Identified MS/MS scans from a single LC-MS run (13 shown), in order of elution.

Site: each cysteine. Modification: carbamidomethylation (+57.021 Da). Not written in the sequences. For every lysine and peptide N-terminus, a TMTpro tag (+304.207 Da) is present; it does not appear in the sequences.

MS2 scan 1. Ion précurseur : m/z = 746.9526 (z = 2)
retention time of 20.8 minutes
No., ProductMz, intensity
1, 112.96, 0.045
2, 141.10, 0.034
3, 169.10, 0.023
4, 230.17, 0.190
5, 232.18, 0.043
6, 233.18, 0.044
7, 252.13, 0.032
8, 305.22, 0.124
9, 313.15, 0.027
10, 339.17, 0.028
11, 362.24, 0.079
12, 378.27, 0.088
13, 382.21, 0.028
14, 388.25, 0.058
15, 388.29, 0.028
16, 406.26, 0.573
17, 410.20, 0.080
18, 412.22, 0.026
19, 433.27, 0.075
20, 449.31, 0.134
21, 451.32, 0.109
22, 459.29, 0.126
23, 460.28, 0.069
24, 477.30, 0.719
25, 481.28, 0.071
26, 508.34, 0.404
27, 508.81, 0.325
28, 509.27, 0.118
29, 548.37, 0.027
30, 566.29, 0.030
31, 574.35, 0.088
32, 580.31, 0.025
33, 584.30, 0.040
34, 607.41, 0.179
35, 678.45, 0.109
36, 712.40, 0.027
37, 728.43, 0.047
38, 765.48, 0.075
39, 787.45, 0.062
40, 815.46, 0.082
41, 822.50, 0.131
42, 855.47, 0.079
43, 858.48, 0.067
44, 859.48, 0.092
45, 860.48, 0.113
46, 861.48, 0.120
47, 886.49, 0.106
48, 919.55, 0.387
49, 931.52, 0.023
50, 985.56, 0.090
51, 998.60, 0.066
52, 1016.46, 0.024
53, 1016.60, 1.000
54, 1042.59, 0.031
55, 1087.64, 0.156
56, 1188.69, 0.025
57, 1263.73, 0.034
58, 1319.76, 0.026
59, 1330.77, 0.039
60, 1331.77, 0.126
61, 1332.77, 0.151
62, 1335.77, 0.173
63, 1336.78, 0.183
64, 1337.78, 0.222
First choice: TAPPGSAVGK [99%]
Share of listed intensity explained: 70% | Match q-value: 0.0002 | Protein: Death-inducer obliterator 1 (DIDO1, Q9BTC0)
Assignments:
451.32 y1
508.34 y2
607.41 y3
678.45 y4
765.48 y5
822.50 y6
919.55 y7
460.28 y7^2
1016.60 y8
508.81 y8^2
1087.64 y9
406.26 b1
477.30 b2
574.35 b3
728.43 b5
815.46 b6
886.49 b7
985.56 b8
1042.59 b9
998.60 y8-18
459.29 b2-18
378.27 a1
449.31 a2
141.10 int(AP-28)
169.10 int(AP)
252.13 int(PPG)
313.15 int(PGSA)
339.17 int(PPGS)
410.20 int(PPGSA)
412.22 int(PGSAV)
509.27 int(PPGSAV)
305.22 cleaved tag

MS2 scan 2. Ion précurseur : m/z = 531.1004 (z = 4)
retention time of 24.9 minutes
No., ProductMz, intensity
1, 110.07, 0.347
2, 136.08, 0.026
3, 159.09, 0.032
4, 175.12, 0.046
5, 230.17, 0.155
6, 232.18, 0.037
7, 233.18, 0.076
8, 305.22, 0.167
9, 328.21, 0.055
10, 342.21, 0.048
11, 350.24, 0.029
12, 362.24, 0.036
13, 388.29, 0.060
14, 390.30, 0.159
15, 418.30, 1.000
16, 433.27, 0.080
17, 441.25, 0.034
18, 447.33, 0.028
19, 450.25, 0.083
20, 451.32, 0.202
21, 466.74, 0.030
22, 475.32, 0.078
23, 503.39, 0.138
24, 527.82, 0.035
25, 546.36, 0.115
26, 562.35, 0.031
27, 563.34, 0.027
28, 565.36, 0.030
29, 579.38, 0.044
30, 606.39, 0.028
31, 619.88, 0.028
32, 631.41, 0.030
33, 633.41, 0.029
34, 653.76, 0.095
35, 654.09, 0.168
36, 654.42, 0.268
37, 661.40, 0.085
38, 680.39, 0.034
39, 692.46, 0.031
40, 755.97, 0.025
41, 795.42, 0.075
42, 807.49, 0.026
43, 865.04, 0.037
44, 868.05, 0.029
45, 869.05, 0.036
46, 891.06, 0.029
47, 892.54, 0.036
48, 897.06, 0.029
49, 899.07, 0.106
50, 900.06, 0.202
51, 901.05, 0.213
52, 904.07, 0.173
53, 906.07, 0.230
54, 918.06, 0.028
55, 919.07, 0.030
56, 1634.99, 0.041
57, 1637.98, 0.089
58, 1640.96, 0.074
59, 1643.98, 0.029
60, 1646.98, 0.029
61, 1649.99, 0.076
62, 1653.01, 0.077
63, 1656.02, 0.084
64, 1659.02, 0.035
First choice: SKTEALKK [90%]
Share of listed intensity explained: 8% | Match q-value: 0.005 | Protein: Coatomer subunit beta (COPB1, P53618)
Assignments:
451.32 y1
527.82 b4^2
563.34 b5^2
619.88 b6^2
305.22 cleaved tag

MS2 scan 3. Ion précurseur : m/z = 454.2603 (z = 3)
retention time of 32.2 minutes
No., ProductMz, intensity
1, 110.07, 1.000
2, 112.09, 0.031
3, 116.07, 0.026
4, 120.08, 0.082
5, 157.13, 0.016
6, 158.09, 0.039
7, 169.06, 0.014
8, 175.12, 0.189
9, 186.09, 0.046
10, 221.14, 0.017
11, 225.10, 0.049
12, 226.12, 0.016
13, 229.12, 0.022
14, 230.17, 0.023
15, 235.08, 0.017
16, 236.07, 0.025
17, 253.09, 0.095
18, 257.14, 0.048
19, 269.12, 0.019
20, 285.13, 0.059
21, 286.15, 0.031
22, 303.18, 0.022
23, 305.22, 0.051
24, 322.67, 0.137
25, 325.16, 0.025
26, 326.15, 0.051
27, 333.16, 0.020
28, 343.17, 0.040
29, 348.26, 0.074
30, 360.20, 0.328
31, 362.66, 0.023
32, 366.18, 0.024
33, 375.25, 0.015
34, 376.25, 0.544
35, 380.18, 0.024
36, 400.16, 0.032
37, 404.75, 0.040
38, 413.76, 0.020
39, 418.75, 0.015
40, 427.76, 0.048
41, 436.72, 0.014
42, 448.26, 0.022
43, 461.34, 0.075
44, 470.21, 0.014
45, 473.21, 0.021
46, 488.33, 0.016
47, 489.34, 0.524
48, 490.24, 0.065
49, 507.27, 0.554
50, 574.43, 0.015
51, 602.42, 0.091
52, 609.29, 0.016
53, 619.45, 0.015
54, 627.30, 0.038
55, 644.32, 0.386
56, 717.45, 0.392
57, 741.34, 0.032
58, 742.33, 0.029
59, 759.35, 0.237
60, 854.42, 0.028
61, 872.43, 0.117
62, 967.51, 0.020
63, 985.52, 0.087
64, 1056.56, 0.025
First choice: AIIDHFGQR [99%]
Share of listed intensity explained: 93% | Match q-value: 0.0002 | Protein: Rab proteins geranylgeranyltransferase component A 2 (CHML, P26374)
Assignments:
175.12 y1
303.18 y2
360.20 y3
507.27 y4
644.32 y5
322.67 y5^2
759.35 y6
380.18 y6^2
872.43 y7
436.72 y7^2
985.52 y8
376.25 b1
489.34 b2
602.42 b3
717.45 b4
427.76 b5^2
158.09 y1-17
286.15 y2-17
343.17 y3-17
490.24 y4-17
627.30 y5-17
741.34 y6-18
742.33 y6-17
854.42 y7-18
967.51 y8-18
418.75 b5-18^2
348.26 a1
461.34 a2
574.43 a3
448.26 p-18^3
186.09 int(GQ)
225.10 int(DH-28)
229.12 int(ID)
253.09 int(DH)
257.14 int(HF-28)
285.13 int(HF)
333.16 int(FGQ)
366.18 int(IDH)
400.16 int(DHF)
470.21 int(HFGQ)
110.07 imm. H
112.09 imm. R-17
120.08 imm. F
305.22 cleaved tag

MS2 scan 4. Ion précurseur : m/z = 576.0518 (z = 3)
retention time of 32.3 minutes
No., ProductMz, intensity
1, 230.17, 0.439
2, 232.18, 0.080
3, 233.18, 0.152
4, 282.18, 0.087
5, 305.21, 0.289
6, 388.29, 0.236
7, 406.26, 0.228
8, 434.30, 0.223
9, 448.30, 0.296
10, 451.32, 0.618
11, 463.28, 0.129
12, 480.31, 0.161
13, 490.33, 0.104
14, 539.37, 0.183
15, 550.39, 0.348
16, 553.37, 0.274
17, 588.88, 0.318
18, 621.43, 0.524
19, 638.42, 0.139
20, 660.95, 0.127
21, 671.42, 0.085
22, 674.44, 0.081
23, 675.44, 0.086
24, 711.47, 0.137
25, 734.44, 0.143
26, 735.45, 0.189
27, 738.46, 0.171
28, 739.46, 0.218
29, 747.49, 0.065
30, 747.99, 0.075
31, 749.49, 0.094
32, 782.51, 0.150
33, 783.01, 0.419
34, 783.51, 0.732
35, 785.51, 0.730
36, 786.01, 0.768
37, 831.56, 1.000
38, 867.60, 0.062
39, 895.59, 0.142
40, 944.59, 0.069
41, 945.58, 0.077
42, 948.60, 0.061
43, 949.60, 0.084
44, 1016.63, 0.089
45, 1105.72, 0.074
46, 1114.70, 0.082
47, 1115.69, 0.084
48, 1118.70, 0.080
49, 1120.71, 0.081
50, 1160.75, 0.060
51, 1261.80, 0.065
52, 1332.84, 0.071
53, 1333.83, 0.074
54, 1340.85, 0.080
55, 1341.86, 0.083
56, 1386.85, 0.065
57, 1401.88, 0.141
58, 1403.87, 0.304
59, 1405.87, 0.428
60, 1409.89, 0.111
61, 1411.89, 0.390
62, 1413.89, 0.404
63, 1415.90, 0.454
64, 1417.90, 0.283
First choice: TGKPIAVK [99%]
Share of listed intensity explained: 33% | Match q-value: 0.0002 | Protein: Cold shock domain-containing protein E1 (CSDE1, O75534)
Assignments:
451.32 y1
550.39 y2
621.43 y3
831.56 y5
660.95 y7^2
406.26 b1
463.28 b2
895.59 b3
448.30 b3^2
1105.72 b5
553.37 b5^2
588.88 b6^2
638.42 b7^2
867.60 a3
282.18 int(PIA)
305.21 cleaved tag

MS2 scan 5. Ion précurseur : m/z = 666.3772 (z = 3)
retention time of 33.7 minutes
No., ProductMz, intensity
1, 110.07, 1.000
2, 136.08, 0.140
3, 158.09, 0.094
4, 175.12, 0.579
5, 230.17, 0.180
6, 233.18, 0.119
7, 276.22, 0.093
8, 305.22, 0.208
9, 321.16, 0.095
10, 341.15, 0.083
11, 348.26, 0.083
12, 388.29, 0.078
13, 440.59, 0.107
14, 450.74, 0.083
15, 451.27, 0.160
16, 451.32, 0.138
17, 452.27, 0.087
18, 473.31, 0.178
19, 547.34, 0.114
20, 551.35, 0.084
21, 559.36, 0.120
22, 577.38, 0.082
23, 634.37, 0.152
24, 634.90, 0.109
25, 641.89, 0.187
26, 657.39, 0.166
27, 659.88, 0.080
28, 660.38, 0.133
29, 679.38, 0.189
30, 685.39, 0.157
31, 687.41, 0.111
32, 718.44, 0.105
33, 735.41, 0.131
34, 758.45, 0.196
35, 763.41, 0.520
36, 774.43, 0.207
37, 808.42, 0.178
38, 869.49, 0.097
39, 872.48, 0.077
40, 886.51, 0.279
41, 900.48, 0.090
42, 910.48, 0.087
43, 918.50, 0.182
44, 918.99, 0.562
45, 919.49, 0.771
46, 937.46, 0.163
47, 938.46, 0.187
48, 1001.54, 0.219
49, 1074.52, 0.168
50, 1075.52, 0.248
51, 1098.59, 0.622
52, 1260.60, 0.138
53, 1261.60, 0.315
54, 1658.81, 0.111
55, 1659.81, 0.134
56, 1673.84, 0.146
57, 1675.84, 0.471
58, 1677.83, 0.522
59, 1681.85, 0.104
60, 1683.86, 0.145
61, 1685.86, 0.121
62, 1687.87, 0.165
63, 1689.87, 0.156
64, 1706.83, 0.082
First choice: KWHEEVEIYR [99%]
Share of listed intensity explained: 27% | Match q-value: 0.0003 | Protein: Apolipoprotein A-I (APOA1, P15497)
Assignments:
175.12 y1
451.27 y3
679.38 y5
808.42 y6
937.46 y7
1074.52 y8
1260.60 y9
659.88 b5^2
158.09 y1-17
321.16 y2-17
660.38 p-18^3
110.07 imm. H
136.08 imm. Y
305.22 cleaved tag
938.46 y7 13C

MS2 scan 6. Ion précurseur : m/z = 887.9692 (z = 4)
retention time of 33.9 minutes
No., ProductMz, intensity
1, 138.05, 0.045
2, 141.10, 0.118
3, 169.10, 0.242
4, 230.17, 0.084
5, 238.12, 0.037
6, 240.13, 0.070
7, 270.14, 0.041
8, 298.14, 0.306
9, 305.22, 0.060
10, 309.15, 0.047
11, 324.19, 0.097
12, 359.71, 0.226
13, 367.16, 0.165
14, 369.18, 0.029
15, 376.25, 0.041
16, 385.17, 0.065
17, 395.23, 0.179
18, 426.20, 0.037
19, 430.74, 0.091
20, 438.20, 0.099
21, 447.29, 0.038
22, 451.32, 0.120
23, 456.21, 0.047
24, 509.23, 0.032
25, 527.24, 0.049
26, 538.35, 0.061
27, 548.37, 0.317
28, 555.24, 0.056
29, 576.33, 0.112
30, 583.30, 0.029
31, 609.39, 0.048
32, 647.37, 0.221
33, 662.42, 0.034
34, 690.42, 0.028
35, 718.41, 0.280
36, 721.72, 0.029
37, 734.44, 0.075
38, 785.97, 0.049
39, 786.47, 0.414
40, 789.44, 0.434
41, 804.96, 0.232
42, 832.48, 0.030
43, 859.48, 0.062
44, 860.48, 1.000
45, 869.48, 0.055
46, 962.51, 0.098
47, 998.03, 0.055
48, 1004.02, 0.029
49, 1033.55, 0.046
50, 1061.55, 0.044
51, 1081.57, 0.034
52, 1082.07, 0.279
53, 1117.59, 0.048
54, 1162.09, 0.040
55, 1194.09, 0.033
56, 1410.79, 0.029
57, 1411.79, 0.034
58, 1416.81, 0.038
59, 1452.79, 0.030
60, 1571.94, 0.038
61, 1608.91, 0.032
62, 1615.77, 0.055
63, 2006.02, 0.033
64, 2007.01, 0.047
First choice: AAEAAAAPAESAAPAAGEEPSKEEGEPK [99%]
Share of listed intensity explained: 67% | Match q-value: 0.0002 | Protein: Brain acid soluble protein 1 (BASP1, P80723)
Assignments:
451.32 y1
548.37 y2
734.44 y4
1608.91 y9
804.96 y9^2
869.48 y10^2
962.51 y12^2
998.03 y13^2
1033.55 y14^2
1082.07 y15^2
721.72 y15^3
1117.59 y16^2
376.25 b1
447.29 b2
576.33 b3
647.37 b4
718.41 b5
789.44 b6
860.48 b7
690.42 a5
832.48 a7
141.10 int(AP-28)
169.10 int(AP)
240.13 int(AAP)
298.14 int(PAE)
369.18 int(APAE)
385.17 int(PAES)
426.20 int(PAAGE)
456.21 int(PAESA)
527.24 int(PAESAA)
555.24 int(PAAGEE)
305.22 cleaved tag

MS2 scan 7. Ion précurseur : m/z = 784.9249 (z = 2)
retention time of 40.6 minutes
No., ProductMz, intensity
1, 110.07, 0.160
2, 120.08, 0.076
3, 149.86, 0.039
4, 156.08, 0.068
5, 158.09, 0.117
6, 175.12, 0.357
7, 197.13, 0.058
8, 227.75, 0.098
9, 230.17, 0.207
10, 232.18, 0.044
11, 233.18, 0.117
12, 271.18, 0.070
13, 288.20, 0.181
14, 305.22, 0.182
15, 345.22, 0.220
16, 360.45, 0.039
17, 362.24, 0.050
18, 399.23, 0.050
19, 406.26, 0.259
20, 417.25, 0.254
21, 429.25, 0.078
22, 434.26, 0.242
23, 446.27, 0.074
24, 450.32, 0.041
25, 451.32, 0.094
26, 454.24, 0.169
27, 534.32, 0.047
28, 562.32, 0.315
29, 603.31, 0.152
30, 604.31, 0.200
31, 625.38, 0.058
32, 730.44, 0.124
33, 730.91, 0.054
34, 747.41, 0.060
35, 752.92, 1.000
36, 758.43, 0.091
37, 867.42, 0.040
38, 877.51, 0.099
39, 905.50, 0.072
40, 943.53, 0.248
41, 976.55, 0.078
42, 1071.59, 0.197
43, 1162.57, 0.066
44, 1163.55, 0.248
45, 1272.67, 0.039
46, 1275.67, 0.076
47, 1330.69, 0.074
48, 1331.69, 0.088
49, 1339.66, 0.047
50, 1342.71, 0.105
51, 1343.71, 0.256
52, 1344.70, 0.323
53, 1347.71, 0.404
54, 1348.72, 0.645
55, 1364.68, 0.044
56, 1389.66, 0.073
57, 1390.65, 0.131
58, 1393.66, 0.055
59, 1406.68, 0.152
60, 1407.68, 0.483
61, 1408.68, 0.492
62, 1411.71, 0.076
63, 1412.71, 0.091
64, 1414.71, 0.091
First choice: EQPVFAM[Oxidation]TGLR [99%]
Share of listed intensity explained: 41% | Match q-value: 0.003 | Protein: Acylglycerol kinase, mitochondrial (AGK, Q53H12)
Assignments:
175.12 y1
288.20 y2
345.22 y3
446.27 y4
434.26 b1
562.32 b2
758.43 b4
905.50 b5
976.55 b6
158.09 y1-17
271.18 y2-17
429.25 y4-17
747.41 y7-64
943.53 y9-64
1071.59 y10-64
406.26 a1
534.32 a2
730.44 a4
877.51 a5
752.92 p-64^2
120.08 imm. F
305.22 cleaved tag

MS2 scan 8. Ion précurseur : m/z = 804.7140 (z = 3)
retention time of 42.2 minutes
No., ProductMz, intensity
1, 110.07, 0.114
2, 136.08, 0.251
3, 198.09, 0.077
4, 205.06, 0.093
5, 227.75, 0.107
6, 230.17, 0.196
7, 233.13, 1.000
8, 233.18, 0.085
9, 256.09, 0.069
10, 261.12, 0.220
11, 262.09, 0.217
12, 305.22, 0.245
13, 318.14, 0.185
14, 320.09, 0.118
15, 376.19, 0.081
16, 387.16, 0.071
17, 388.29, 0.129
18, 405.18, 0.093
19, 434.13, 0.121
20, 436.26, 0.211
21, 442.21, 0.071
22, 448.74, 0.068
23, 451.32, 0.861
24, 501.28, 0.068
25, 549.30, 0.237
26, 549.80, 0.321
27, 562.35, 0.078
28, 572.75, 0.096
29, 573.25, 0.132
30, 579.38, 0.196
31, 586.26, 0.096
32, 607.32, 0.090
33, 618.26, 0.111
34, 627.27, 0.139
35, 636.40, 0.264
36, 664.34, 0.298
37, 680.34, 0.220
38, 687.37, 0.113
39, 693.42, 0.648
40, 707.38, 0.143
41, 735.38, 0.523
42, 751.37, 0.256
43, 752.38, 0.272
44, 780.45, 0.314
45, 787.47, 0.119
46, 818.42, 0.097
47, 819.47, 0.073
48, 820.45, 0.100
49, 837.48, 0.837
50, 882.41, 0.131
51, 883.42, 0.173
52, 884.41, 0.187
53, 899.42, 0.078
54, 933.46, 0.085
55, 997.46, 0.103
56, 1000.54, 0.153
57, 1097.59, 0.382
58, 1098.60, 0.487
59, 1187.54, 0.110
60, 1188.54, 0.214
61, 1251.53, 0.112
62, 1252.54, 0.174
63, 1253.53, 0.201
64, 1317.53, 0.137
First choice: MGGGGAM[Oxidation]NM[Oxidation]GDPYGSGGQK [98%]
Share of listed intensity explained: 68% | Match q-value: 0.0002 | Protein: Splicing factor, proline- and glutamine-rich (SFPQ, P23246)
Assignments:
451.32 y1
579.38 y2
636.40 y3
693.42 y4
780.45 y5
837.48 y6
1000.54 y7
1097.59 y8
549.30 y8^2
436.26 b1
607.32 b4
664.34 b5
735.38 b6
882.41 b7
562.35 y2-17
819.47 y6-18
820.45 y6-17
818.42 b7-64
707.38 a6
205.06 int(M[Oxidation]G)
233.13 int(PY-28)
261.12 int(PY)
262.09 int(M[Oxidation]N)
318.14 int(PYG)
320.09 int(M[Oxidation]GD)
405.18 int(PYGS)
434.13 int(NM[Oxidation]GD)
136.08 imm. Y
305.22 cleaved tag
549.80 y8^2 13C
1098.60 y8 13C

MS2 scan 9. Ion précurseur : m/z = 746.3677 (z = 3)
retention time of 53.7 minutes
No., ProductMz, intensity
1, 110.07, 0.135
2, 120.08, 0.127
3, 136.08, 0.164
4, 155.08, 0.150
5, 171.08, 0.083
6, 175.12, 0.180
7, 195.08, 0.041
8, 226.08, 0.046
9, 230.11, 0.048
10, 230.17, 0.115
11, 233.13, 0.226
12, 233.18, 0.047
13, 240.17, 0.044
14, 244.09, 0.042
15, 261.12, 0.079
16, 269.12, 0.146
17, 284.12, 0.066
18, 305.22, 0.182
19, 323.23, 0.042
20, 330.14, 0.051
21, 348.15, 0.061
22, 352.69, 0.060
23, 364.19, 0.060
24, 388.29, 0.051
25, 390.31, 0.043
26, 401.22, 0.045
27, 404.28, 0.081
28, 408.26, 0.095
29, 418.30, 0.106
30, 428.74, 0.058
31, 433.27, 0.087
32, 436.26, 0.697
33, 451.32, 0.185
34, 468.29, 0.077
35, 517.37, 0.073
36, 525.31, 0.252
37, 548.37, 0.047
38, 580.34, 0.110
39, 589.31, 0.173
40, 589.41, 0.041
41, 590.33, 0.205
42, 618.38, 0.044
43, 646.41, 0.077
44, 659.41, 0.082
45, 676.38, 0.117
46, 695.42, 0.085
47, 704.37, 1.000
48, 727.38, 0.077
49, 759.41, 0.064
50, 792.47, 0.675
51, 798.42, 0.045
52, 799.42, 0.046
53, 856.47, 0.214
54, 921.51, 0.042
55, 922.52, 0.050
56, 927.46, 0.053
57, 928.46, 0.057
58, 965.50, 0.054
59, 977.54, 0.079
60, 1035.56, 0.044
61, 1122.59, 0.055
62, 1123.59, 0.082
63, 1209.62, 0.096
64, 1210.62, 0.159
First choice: MPGNPYSSNEPGIGPLM[Oxidation]R [90%]
Share of listed intensity explained: 61% | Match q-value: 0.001 | Protein: E3 ubiquitin-protein ligase UBR4 (UBR4, Q5T4S7)
Assignments:
175.12 y1
589.31 y5
759.41 y7
856.47 y8
428.74 y8^2
436.26 b1
590.33 b3
704.37 b4
468.29 y4-64
525.31 y5-64
695.42 y7-64
792.47 y8-64
921.51 y9-64
1035.56 y10-64
1122.59 y11-64
1209.62 y12-64
408.26 a1
676.38 a4
269.12 int(PGN)
284.12 int(EPG)
330.14 int(PYS-18)
348.15 int(PYS)
136.08 imm. Y
305.22 cleaved tag

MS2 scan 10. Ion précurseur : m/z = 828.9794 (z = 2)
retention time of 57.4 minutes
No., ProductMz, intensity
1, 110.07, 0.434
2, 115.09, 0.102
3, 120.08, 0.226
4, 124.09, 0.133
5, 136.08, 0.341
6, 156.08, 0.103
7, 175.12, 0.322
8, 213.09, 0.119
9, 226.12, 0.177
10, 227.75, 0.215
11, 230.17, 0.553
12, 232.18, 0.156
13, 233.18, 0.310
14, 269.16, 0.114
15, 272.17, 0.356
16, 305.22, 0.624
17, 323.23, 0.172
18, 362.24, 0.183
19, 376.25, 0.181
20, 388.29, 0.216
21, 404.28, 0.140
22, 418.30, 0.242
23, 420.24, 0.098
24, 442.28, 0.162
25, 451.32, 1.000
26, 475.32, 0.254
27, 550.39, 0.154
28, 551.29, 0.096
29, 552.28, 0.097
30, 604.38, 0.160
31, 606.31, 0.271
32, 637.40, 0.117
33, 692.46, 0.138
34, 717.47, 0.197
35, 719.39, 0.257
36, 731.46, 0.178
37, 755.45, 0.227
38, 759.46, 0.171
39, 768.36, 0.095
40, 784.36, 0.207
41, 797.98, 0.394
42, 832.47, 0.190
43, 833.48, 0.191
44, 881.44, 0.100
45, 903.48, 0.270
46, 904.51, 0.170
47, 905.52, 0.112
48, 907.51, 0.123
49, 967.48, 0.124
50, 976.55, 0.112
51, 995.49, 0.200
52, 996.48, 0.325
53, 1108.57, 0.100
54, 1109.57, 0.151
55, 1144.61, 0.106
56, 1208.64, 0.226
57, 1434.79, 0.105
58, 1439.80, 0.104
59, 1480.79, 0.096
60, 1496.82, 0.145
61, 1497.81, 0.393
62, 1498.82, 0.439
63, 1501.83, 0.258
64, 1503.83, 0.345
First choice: GDEILAATMK [90%]
Share of listed intensity explained: 19% | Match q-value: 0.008 | Protein: RING-type E3 ubiquitin-protein ligase PPIL2 (PPIL2, Q13356)
Assignments:
451.32 y1
362.24 b1
606.31 b3
719.39 b4
832.47 b5
305.22 cleaved tag
833.48 b5 13C

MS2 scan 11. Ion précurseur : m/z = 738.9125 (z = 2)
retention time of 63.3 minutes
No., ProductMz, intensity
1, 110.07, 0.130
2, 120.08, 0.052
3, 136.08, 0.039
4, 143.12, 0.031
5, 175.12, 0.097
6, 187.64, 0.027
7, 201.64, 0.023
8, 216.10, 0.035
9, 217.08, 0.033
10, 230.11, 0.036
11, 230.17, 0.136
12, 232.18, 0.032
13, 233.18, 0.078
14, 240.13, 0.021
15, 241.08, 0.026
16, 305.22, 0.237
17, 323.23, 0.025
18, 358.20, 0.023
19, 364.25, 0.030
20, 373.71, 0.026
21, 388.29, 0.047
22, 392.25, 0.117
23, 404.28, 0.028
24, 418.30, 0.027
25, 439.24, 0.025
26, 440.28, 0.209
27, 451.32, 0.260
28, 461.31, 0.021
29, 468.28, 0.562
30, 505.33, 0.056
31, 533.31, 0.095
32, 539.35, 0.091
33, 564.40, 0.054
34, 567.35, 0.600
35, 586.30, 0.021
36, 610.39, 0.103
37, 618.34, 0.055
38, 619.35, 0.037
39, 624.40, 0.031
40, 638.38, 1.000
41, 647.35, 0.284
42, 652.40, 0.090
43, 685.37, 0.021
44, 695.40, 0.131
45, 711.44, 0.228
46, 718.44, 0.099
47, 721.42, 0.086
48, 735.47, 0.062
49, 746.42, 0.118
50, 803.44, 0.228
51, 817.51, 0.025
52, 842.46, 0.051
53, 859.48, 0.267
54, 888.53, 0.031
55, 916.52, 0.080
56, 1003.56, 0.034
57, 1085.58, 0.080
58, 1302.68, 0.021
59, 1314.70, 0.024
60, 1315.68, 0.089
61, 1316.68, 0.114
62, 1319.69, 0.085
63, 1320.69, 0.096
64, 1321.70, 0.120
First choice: SPEPPMLFVR [90%]
Share of listed intensity explained: 14% | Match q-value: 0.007 | Protein: GPI ethanolamine phosphate transferase 3, catalytic subunit (PIGO, Q8TEQ8)
Assignments:
175.12 y1
859.48 y7
1085.58 y9
392.25 b1
618.34 b3
842.46 y7-17
364.25 a1
461.31 a2
120.08 imm. F
305.22 cleaved tag

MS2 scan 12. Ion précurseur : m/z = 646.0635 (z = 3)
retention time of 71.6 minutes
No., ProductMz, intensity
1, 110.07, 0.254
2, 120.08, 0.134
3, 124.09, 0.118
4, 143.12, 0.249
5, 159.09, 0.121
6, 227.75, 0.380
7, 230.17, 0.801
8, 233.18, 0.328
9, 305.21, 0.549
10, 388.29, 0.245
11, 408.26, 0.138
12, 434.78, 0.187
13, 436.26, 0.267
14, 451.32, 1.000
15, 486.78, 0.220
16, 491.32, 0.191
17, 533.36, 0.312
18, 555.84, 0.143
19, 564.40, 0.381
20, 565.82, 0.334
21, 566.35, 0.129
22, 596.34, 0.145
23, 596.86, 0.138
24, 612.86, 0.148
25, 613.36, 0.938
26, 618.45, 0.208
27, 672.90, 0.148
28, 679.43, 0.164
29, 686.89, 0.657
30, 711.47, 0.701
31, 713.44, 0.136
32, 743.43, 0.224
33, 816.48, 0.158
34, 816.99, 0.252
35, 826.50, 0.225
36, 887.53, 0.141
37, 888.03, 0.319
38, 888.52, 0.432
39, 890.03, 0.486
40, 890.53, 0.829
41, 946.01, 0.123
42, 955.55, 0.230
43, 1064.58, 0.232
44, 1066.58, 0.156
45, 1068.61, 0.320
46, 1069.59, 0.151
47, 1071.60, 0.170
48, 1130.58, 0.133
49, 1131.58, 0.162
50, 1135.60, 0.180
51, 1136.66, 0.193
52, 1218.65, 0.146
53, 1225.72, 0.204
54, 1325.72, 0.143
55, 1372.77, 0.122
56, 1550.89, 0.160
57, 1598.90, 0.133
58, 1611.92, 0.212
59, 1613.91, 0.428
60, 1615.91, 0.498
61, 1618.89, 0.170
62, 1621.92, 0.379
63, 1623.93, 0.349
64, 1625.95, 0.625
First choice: MKLEDFIK [99%]
Share of listed intensity explained: 34% | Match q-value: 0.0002 | Protein: IQ motif and SEC7 domain-containing protein 1 (IQSEC1, Q6DN90)
Assignments:
451.32 y1
564.40 y2
711.47 y3
826.50 y4
955.55 y5
436.26 b1
434.78 b2^2
491.32 b3^2
555.84 b4^2
1225.72 b5
613.36 b5^2
1372.77 b6
686.89 b6^2
743.43 b7^2
408.26 a1
120.08 imm. F
305.21 cleaved tag

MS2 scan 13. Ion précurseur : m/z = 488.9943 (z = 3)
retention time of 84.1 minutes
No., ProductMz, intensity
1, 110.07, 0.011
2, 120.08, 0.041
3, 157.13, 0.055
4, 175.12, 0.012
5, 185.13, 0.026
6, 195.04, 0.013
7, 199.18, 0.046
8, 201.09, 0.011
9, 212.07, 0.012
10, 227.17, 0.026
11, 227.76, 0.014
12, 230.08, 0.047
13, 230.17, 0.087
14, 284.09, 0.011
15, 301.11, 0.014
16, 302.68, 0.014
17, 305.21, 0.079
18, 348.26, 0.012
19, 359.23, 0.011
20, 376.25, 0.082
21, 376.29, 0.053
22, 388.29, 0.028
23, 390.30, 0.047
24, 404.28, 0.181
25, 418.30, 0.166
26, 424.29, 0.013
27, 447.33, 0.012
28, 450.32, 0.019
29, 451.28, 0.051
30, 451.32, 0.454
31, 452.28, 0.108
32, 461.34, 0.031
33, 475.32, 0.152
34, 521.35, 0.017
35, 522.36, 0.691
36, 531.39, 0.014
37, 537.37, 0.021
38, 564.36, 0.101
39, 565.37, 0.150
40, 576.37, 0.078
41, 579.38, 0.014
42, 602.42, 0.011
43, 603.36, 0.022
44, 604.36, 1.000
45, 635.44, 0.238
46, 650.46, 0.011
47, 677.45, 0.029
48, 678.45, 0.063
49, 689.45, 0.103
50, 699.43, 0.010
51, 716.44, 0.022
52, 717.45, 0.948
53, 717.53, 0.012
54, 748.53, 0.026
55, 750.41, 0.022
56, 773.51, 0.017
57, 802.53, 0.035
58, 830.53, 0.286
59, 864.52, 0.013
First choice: VAELLLAK [99%]
Share of listed intensity explained: 77% | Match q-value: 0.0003 | Protein: Queuosine 5'-phosphate N-glycosylase/hydrolase (QNG1, Q5T6V5)
Assignments:
451.32 y1
522.36 y2
635.44 y3
748.53 y4
404.28 b1
475.32 b2
604.36 b3
717.45 b4
830.53 b5
699.43 b4-18
376.29 a1
447.33 a2
576.37 a3
689.45 a4
802.53 a5
157.13 int(LA-28)
185.13 int(LA)
199.18 int(LL-28)
201.09 int(AE)
227.17 int(LL)
305.21 cleaved tag

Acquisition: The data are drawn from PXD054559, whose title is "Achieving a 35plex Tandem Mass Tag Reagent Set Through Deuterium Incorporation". The biological material was derived from Homo sapiens. Experimental condition: material: cells. Digestion: trypsin. Fragmented by HCD.